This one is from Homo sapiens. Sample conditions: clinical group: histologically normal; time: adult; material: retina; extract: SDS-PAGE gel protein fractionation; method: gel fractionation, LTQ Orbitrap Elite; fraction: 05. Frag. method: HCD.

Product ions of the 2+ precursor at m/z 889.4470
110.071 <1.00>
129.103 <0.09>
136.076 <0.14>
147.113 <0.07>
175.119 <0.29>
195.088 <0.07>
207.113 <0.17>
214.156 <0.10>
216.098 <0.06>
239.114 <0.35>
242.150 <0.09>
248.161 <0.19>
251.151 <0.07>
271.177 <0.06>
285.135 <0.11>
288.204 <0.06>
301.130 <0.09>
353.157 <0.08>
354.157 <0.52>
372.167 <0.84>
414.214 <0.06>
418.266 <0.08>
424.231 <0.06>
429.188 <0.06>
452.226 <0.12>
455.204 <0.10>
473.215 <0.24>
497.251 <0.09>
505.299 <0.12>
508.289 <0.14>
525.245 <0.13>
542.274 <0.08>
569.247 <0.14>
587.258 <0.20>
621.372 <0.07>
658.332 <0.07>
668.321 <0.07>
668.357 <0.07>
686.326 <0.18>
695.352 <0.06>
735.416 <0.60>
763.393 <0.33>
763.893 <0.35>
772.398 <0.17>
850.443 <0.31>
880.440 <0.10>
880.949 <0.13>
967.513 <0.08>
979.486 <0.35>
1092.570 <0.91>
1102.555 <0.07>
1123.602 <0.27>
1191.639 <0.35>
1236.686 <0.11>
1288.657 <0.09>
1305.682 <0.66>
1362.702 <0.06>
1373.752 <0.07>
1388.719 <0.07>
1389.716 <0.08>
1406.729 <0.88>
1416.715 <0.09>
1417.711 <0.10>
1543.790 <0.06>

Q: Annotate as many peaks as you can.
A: 110.071: imm(H), 1092.570: y9, 1406.729: y12, 372.167: b3, 1305.682: y11, 735.416: y6, 354.157: b3-H2O, 239.114: HT internal, 979.486: y8, 763.893: y13-H2O++ 13C, 1191.639: y10, 763.393: y13-H2O++, 850.443: y7, 175.119: y1, 473.215: b4, 587.258: b5, 686.326: b6, 772.398: y13++, 207.113: a2, 136.076: imm(Y), 508.289: y4, 569.247: b5-H2O, 880.949: precursor-H2O++ 13C, 452.226: HTNV internal, 285.135: FH internal, 880.440: precursor-H2O++, 455.204: b4-H2O, 1288.657: y11-NH3, 353.157: HTN internal, 1389.716: y12-H2O 13C, 1388.719: y12-H2O, 668.321: b6-H2O, 621.372: y5, 658.332: a6, 216.098: TN internal, 271.177: y2-NH3, 1543.790: y13, 288.204: y2, 695.352: y12-NH3++

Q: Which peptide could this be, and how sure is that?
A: SFHTNVLEDNIGYLR
Reliability: 0.99

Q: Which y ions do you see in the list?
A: y1, y2, y4, y5, y6, y7, y8, y9, y10, y11, y12 and y13.

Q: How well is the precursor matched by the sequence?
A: We calculate m/z 889.4470, so the error is 0.0 ppm.

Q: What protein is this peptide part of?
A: Retinol-binding protein 3 (RBP3, P10745), residues 1032 to 1046.

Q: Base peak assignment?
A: The identity of the m/z 110.071 peak is imm(H): the immonium ion of histidine.